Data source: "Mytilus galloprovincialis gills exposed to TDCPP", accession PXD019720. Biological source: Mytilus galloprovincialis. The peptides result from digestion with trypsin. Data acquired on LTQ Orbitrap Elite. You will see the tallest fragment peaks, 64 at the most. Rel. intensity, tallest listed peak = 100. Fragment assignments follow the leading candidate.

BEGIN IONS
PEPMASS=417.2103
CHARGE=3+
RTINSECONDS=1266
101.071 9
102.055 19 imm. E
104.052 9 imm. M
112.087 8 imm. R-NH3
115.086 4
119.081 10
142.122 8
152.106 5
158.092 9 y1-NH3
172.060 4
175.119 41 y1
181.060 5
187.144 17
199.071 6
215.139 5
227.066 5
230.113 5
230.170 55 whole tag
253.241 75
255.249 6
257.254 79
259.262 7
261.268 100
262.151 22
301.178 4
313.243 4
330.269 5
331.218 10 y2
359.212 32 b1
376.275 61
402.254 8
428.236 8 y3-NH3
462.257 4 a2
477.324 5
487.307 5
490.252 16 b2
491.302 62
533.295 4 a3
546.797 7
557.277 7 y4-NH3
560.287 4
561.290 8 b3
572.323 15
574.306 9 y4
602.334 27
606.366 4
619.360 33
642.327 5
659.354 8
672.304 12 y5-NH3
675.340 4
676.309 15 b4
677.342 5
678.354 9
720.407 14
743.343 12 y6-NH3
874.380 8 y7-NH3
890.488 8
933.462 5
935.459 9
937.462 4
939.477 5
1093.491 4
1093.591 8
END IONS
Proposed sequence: [+229.1629]-EMADENRR - near certain
Modifications: a TMT 6/10/11-plex tag on the N-terminus
Elemental formula: C46[13C]4H85N16[15N]O18S
Matched intensity: 29%
Bonds covered: 6 of 7
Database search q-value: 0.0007
Protein match: RIB43A-like with coiled-coils protein 2 (MGAL_10B031858, A0A8B6FBZ7)
Organism: Mytilus galloprovincialis
Stretches of unproven order: E5-N6